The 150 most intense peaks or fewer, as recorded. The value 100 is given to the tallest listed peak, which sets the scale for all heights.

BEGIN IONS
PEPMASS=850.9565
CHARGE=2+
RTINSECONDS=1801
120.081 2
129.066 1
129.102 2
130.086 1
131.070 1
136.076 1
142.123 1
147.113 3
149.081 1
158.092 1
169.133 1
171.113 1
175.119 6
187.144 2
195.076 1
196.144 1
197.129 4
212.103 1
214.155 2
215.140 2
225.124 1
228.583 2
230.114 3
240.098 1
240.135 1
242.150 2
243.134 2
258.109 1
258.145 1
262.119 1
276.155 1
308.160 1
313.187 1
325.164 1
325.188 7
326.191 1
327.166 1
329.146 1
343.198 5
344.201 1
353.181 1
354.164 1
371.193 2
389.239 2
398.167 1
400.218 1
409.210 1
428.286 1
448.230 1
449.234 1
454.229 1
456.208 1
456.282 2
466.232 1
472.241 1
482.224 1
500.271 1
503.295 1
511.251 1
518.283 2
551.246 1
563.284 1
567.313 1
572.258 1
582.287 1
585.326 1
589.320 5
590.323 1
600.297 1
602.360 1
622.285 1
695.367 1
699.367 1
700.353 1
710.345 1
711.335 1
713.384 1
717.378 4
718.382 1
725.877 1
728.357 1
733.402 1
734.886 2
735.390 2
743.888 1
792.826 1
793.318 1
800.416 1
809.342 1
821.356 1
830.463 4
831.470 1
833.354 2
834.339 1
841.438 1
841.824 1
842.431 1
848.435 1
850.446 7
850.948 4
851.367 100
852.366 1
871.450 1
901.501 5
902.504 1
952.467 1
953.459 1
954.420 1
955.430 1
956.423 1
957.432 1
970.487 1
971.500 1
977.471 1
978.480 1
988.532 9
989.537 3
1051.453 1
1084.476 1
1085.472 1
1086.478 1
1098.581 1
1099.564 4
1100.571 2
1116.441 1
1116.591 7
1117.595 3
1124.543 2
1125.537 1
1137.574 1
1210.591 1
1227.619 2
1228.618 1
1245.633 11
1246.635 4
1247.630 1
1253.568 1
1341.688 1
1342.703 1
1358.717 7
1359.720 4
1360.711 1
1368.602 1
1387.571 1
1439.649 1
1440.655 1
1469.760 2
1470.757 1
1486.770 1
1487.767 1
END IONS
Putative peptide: LTQLEQSALQAELEK
Estimated probability: 0.99
Theoretical neutral mass: 1699.8992 Da | Precursor mass error: -0.5 ppm | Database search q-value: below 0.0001 | Organism: Homo sapiens | Observed mass: 1699.898 Da
Explained peaks:
129.102,y1-H2O
130.086,y1-NH3
147.113,y1
187.144,a2
197.129,b2-H2O
212.103,int(TQ-H2O)
214.155,int(QL-CO)
215.140,b2
225.124,int(LE-H2O)
230.114,int(TQ)
240.098,int(EQ-H2O)
242.150,int(QL)
243.134,int(LE)
258.109,int(EQ)
258.145,y2-H2O
276.155,y2
313.187,int(ALQ)
325.188,b3-H2O
326.191,b3-H2O 13C
329.146,int(QAE)
343.198,b3
344.201,b3 13C
353.181,int(QLE-H2O)
371.193,int(QLE)
389.239,y3
400.218,int(QSAL)
428.286,a4
456.282,b4
472.241,int(TQLE)
500.271,y4-H2O
518.283,y4
567.313,b5-H2O
585.326,b5
589.320,y5
590.323,y5 13C
695.367,b6-H2O
699.367,y6-H2O
700.353,y6-NH3
713.384,b6
717.378,y6
718.382,y6 13C
734.886,y13-H2O 2+
735.390,y13-H2O 2+ 13C
743.888,y13 2+
800.416,b7
830.463,y7
831.470,y7 13C
871.450,b8
901.501,y8
902.504,y8 13C
988.532,y9
989.537,y9 13C
1098.581,y10-H2O
1099.564,y10-NH3
1100.571,y10-NH3 13C
1116.591,y10
1117.595,y10 13C
1227.619,y11-H2O
1228.618,y11-H2O 13C
1245.633,y11
1246.635,y11 13C
1247.630,y11 13C2
1341.688,y12-NH3
1342.703,y12-NH3 13C
1358.717,y12
1359.720,y12 13C
1360.711,y12 13C2
1469.760,y13-NH3
1470.757,y13-NH3 13C
1486.770,y13
1487.767,y13 13C

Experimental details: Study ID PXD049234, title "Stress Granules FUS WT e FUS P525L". The sample analysed here came from Homo sapiens. Sample details: material: stress granule immunoprecipitate; genotype: FUS wild type; treatment: anti-GFP pull-down (GFP-G3BP1); stress: sodium arsenite 0.5 mM. Peptides were generated by digestion with trypsin. Fragmentation by HCD; spectra measured on Orbitrap Exploris 480.